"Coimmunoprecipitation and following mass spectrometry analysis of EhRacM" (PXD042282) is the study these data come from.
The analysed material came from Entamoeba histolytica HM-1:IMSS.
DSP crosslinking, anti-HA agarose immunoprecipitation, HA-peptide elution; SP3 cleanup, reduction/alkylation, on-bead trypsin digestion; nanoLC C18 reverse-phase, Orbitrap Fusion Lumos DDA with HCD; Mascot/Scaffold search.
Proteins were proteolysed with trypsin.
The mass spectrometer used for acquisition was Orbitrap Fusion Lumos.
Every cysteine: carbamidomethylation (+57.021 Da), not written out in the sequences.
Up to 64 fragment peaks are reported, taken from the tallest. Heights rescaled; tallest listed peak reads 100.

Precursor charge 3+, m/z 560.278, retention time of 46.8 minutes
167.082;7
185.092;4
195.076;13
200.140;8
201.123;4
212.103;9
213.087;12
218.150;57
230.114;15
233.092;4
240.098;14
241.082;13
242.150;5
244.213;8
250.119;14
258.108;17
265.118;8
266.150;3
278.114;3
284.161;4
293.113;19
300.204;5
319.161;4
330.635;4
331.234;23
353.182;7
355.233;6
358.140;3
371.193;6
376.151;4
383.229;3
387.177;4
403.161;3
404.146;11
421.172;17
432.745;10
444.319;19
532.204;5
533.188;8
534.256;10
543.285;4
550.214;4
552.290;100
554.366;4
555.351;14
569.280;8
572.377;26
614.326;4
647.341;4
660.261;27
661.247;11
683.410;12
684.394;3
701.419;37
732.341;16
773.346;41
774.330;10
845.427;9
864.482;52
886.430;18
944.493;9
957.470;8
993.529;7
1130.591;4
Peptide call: NYSSPSVVLYGNHGGK
ID confidence: highly likely, 90%
Close rivals: nothing close
Calculated monoisotopic mass: 1677.8111 Da
Bond coverage: 7 of 15
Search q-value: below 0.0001
Observed mass: 1677.812 Da
Labelled peaks: y6 = 569.28; y7 = 732.34; y8 = 845.43; y9 = 944.49; y11 = 1130.59; y12++ = 614.33; b2 = 278.11; b5-NH3 = 532.20; a2 = 250.12